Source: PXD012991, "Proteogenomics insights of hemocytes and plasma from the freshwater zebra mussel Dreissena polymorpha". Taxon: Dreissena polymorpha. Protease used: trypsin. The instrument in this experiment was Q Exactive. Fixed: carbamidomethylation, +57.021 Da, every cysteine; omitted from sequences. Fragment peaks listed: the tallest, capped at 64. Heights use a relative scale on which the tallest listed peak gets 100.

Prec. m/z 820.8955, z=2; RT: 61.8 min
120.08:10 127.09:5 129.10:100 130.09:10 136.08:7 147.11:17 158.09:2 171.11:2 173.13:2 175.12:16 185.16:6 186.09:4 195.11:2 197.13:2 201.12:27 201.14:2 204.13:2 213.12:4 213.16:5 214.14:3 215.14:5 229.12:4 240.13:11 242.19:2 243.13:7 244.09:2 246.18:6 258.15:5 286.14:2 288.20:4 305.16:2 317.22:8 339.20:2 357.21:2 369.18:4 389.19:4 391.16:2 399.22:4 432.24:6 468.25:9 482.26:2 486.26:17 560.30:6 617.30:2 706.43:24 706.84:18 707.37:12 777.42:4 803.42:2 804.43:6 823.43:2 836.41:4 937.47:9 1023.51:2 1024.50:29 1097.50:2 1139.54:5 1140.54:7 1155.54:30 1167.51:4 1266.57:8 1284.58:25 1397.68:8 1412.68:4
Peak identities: 120.08 immonium F, 129.10 y_1-H2O, 130.09 y_1-NH3, 147.11 y_1, 171.11 internal AV, 201.12 a_2, 229.12 b_2, 240.13 internal KE-H2O, 242.19 internal IK, 244.09 internal QD, 246.18 y_2, 258.15 internal KE, 286.14 internal DAV, 317.22 y_3, 339.20 b_3-H2O, 357.21 b_3, 389.19 internal KEM, 391.16 internal FQD, 432.24 y_4, 468.25 b_4-H2O, 486.26 b_4, 560.30 y_5, 617.30 b_5, 706.84 y_12²⁺, 707.37 y_6, 836.41 y_7, 937.47 y_8, 1024.50 y_9, 1155.54 y_10, 1266.57 y_11-H2O, 1284.58 y_11, 1412.68 y_12
Proposed sequence: DIKEMSTEFQDAVK 99%
Molecular formula: C70H113N17O26S
Intensity explained: 72%
Bonds covered: 12 of 13
Measured neutral mass: 1639.776 Da